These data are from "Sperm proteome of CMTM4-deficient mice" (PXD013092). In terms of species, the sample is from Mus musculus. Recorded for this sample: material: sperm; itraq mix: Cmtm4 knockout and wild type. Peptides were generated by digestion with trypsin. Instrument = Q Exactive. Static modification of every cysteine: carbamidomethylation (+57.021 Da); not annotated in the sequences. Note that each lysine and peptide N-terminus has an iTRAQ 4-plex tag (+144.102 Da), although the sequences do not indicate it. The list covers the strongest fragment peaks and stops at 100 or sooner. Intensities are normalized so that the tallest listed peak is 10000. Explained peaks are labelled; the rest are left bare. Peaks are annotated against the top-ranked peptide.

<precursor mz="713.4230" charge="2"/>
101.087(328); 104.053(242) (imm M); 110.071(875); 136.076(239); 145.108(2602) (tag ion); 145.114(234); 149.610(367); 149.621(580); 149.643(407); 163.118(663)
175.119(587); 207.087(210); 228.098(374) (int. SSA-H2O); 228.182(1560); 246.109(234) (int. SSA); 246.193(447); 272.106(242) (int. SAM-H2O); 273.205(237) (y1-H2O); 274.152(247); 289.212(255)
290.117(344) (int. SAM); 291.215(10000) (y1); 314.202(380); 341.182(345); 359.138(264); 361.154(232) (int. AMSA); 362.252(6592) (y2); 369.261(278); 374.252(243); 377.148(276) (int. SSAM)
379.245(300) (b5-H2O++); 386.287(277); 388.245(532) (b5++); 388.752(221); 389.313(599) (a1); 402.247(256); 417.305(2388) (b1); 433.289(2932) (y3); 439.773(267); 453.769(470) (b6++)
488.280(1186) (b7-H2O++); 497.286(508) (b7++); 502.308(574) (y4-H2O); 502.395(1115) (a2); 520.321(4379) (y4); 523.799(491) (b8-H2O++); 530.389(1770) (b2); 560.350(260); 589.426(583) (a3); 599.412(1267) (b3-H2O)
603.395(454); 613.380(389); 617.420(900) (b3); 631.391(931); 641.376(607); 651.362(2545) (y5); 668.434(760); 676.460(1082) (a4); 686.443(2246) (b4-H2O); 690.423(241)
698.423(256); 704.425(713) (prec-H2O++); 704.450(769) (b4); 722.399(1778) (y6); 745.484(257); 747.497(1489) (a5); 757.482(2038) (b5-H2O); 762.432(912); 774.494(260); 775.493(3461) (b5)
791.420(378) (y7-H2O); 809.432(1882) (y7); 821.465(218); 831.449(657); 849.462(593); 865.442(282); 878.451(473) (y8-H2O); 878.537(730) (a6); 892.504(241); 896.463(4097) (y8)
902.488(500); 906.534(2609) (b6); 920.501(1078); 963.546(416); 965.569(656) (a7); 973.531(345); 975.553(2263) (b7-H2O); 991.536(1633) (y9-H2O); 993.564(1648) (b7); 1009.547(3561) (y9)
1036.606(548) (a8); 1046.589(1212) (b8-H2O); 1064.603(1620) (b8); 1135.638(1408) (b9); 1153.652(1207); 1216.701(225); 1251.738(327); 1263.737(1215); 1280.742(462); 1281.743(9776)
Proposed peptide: KLSSAMSAAK
Certainty: 99%
Modifications: only the fixed ones | Calculated mass: 1424.8387 Da | Bond coverage: 9 of 9 | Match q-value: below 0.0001 | Protein match: Malate dehydrogenase, cytoplasmic (Mdh1, P14152) | Order not shown by the fragments: none